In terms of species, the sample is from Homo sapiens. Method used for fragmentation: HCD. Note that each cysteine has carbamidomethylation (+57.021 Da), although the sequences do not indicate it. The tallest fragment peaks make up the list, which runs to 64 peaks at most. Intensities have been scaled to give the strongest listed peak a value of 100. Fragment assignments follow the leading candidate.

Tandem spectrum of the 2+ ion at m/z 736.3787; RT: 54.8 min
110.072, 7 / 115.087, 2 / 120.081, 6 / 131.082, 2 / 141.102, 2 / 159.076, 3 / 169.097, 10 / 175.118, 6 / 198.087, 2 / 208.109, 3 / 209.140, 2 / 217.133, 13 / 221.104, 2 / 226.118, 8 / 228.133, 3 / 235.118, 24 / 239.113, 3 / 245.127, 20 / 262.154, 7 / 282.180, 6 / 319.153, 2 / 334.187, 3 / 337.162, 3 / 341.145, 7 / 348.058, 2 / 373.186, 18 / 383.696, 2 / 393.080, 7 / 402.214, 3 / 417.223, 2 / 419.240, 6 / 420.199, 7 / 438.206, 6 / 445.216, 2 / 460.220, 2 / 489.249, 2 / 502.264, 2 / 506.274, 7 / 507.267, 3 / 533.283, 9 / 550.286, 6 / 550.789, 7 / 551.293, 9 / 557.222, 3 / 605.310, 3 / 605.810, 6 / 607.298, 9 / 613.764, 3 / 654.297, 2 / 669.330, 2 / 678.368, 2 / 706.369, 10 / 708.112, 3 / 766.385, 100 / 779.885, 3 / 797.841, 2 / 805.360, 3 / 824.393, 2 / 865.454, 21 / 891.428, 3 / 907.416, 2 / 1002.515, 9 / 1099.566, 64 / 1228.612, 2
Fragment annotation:
- 175.118: y(1) +R
- 419.240: y(3) +PF
- 506.274: y(4) +S
- 669.330: y(5) +Y
- 766.385: y(6) +P
- 383.696: y(6)(2+)
- 865.454: y(7) +V
- 1002.515: y(8) +H
- 1099.566: y(9) +P
- 550.286: y(9)(2+)
- 245.127: b(2) +PF
- 373.186: b(3) +Q
- 607.298: b(5) +PH
- 706.369: b(6) +V
- 402.214: b(7)(2+) +P
- 489.249: y(4)-17
- 605.310: y(10)-18(2+)
- 217.133: a(2)
- 678.368: a(6)
- 226.118: QP internal
- 235.118: PH internal
- 334.187: PHV internal
- 110.072: immonium H
- 120.081: immonium F
- 550.789: y(9)(2+) iso1
- 551.293: y(9)(2+) iso2
Shortlist:
- PFQPHVPYSPFR 99%
Calculated mass: 1470.7408 Da | Share of listed intensity explained: 73% | Protein match: Protein LSM14 homolog B (LSM14B, Q9BX40) | Location: 107-118 | Species: Homo sapiens | Precursor neutral mass: 1470.743 Da